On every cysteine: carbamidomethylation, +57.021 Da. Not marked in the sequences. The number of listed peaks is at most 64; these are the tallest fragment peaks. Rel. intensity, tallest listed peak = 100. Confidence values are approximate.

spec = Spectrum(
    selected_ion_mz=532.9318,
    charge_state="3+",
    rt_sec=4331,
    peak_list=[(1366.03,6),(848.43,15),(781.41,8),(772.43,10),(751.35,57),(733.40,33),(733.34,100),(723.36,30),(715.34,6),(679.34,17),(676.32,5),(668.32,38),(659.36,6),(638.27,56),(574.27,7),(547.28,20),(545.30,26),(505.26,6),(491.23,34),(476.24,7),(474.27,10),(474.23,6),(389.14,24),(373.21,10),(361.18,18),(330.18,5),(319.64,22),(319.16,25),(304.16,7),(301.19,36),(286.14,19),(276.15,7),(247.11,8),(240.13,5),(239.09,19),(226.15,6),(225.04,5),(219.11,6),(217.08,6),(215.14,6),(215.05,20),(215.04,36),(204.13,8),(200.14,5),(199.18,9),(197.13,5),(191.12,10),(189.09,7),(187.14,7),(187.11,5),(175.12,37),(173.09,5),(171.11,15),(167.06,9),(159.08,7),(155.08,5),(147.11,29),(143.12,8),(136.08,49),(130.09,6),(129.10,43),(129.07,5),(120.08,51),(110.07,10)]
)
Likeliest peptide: RNYGM[+15.9949]LIGEATAER
Match probability: 99%
Mods: oxidation on M5
Elemental formula: C66H109N21O23S
Theoretical neutral mass: 1595.7726 Da
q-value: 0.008
Order not fixed by the main ion series: R1-G4, T11-A12
Fragment matches: 136.08 [Imm-Y]; 175.12 [y1]; 304.16 [y2]; 319.64 [b5^2]; 476.24 [y4]; 491.23 [b4]; 547.28 [y5]; 574.27 [b5-64]; 638.27 [b5]; 676.32 [y6]; 715.34 [y7-18]; 723.36 [a6]; 733.34 [y7]; 751.35 [b6]
Apparently also in the isolation window: EYNLALGER, charge 2, m/z 532.77; its peaks: 361.18 [y3]; 474.27 [y4]; 545.30 [y5]; 772.43 [y7]

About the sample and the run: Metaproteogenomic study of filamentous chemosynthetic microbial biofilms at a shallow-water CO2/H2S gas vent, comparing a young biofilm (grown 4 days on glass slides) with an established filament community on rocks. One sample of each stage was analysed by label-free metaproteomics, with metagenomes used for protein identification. Proteins extracted in Laemmli buffer with DTT, sonication, 95 °C, then urea; SDS-PAGE in-gel tryptic digest; label-free nanoLC-MS/MS on C18 with Q Exactive HF, data-dependent top-20 HCD; X!Tandem search against metagenomes. Recorded for this sample: organism: microbial mat metagenome (Epsilon- and Gammaproteobacteria); material: filamentous microbial biofilm; setting: shallow-water marine gas vent, about 3 m depth; extract: total protein, Laemmli buffer and urea, in-gel trypsin digest; method: label-free nanoLC-MS/MS, C18, Q Exactive HF, data-dependent acquisition. The enzyme used for digestion was trypsin.